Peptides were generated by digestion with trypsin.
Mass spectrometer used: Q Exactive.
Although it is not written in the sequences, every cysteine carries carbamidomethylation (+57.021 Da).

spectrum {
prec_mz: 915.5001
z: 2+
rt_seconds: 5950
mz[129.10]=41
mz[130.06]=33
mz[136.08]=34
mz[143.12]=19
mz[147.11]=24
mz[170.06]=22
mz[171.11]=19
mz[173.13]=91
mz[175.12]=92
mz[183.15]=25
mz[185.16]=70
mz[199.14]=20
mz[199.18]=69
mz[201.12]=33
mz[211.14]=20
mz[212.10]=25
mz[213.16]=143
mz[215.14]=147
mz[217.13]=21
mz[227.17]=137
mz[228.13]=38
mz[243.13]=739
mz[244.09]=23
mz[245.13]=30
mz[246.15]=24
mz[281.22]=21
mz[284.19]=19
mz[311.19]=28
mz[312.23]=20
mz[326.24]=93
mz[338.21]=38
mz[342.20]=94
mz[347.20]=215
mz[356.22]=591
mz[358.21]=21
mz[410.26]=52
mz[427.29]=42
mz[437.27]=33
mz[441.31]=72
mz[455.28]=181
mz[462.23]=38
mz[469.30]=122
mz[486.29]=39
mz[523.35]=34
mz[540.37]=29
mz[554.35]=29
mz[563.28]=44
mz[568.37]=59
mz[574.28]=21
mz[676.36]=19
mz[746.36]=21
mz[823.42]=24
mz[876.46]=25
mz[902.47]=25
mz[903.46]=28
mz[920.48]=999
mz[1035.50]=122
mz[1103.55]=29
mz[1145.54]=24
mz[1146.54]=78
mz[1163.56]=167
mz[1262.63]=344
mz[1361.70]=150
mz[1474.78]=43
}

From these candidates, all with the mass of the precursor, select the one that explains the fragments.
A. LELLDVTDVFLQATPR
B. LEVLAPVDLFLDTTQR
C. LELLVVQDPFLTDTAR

Answer: C
Totals of matched b and y ions: 6 for A, 4 for B and 17 for C.

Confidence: confident, 99%
Fragment assignments: y8 = 920.48, b2 = 243.13, b3 = 356.22, y11 = 1262.63, y3 = 347.20, ELLV internal = 455.28, y10 = 1163.56, y12 = 1361.70, a2 = 215.14, LV internal = 213.16, LL internal = 227.17, b4 = 469.30, y9 = 1035.50, LLV internal = 326.24, y1 = 175.12, y10-NH3 = 1146.54, LV-CO internal = 185.16, LL-CO internal = 199.18, b5 = 568.37, y5 = 563.28, y13 = 1474.78, VQ internal = 228.13, y4 = 462.23, PF internal = 245.13, a5 = 540.37, y8-NH3 = 903.46, y8-H2O = 902.47, y2 = 246.15, y7 = 823.42, QD internal = 244.09, PFL internal = 358.21, PFLTD internal = 574.28, PF-CO internal = 217.13, VV internal = 199.14, LVV internal = 312.23, y6 = 676.36